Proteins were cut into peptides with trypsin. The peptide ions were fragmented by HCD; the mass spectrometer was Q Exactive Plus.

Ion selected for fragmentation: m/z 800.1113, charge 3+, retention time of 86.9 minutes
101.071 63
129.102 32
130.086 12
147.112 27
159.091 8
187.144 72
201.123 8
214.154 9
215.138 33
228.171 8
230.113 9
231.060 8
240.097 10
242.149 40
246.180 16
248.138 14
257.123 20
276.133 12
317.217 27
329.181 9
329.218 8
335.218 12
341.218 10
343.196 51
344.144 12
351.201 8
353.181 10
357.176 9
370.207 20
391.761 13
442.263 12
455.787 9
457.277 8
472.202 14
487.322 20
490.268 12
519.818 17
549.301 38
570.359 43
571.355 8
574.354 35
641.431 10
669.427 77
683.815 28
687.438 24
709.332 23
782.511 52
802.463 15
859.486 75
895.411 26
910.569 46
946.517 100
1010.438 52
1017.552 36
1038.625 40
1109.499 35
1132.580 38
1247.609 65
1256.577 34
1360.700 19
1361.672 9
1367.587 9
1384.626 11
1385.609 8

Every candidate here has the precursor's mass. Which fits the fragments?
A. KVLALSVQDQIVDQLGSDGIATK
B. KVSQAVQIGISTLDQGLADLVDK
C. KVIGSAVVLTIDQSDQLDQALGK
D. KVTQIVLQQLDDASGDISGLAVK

D = KVTQIVLQQLDDASGDISGLAVK.

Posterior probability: 0.99
Annotated peaks:
* 101.071 = immonium Q
* 129.102 = y1-H2O
* 130.086 = y1-NH3
* 147.112 = y1
* 201.123 = internal VT
* 214.154 = internal QI-CO
* 228.171 = b2
* 230.113 = internal TQ
* 231.060 = internal DD
* 242.149 = internal QI
* 246.180 = y2
* 257.123 = internal QQ
* 317.217 = y3
* 329.181 = internal VTQ
* 329.218 = b3
* 335.218 = b6(2+)
* 341.218 = internal QIV
* 344.144 = internal LDD
* 357.176 = internal QLD
* 370.207 = internal LQQ
* 391.761 = b7(2+)
* 442.263 = internal VTQI
* 455.787 = b8(2+)
* 457.277 = b4
* 472.202 = internal QLDD
* 487.322 = y5
* 519.818 = b9(2+)
* 570.359 = b5
* 574.354 = y6
* 641.431 = a6
* 669.427 = b6
* 687.438 = y7
* 782.511 = b7
* 802.463 = y8
* 859.486 = y9
* 910.569 = b8
* 946.517 = y10
* 1017.552 = y11
* 1038.625 = b9
* 1132.580 = y12
* 1247.609 = y13
* 1360.700 = y14
Further peaks fit a co-eluting peptide: TIQFVDWC[Carbamidomethyl]PTGFK (2+, m/z 799.89): b2 215.138, b3 343.196, y3 351.201, b4 490.268, y5 549.301, y6 709.332, y7 895.411, y8 1010.438, y9 1109.499, y10 1256.577, y11 1384.626